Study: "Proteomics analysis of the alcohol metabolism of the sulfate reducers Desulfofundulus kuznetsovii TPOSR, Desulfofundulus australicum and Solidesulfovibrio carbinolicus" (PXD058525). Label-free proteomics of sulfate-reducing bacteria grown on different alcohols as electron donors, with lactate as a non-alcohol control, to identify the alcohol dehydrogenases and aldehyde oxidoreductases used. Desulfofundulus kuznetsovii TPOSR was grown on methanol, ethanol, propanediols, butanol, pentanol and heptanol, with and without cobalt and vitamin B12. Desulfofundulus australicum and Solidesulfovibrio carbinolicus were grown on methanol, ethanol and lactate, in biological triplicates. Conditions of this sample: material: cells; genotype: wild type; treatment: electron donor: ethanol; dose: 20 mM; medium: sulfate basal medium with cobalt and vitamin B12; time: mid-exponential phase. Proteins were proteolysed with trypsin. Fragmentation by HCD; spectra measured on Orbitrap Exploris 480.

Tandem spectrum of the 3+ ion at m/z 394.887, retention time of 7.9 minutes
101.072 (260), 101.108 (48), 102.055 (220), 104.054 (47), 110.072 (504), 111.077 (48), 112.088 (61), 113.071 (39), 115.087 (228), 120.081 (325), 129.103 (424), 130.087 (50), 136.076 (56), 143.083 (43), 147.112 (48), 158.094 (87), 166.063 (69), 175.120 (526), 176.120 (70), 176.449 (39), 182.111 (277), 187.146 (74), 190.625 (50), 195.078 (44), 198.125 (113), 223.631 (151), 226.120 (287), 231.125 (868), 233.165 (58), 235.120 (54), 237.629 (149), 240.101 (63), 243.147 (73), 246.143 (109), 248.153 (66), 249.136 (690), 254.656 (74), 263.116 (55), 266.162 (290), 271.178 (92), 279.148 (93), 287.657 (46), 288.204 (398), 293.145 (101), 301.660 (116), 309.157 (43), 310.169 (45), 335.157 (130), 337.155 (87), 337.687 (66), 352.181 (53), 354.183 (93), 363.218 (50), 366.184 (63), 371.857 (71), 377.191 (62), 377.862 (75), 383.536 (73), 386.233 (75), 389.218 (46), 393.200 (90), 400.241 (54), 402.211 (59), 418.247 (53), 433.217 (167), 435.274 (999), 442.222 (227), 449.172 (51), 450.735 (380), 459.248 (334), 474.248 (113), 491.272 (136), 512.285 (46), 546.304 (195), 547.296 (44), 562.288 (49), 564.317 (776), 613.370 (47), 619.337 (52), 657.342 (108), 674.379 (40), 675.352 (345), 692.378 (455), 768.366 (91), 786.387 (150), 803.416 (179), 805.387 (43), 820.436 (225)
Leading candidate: KHPQQEFIR - almost certain, 99%
Modifications: none; Elemental formula: C53H83N17O14; Monoisotopic mass: 1181.6305 Da; Explained intensity: 66%; Bonds covered: 7 of 8; Protein: ATP-dependent Clp protease ATP-binding subunit ClpX (clpX, A0A4P6I2L7); Location: 228-236; Measured neutral mass: 1181.639 Da; Order not shown by the fragments: K1-H2
Fragment assignments:
y1+	175.120
y2+	288.204
y3+	435.274
y4+	564.317
y5+	692.378
y6+	820.436
y7++	459.248
b2+	266.162
b3+	363.218
b3++	182.111
b4+	491.272
b4++	246.143
b5+	619.337
b5++	310.169
y1-NH3+	158.094
y2-NH3+	271.178
y3-NH3+	418.247
y4-H2O+	546.304
y4-NH3+	547.296
y5-NH3+	675.352
y5-H2O++	337.687
y6-NH3+	803.416
y6-NH3++	402.211
y7-NH3++	450.735
b2-H2O+	248.153
b2-NH3+	249.136
b4-NH3+	474.248
b4-NH3++	237.629
b5-NH3++	301.660
b6-NH3++	366.184
a1+	101.108
int. PQ-CO	198.125
int. PQ	226.120
int. HP	235.120
immonium Q	101.072
immonium E	102.055
immonium H	110.072
immonium R-NH3	112.088
immonium F	120.081
immonium H isotope	111.077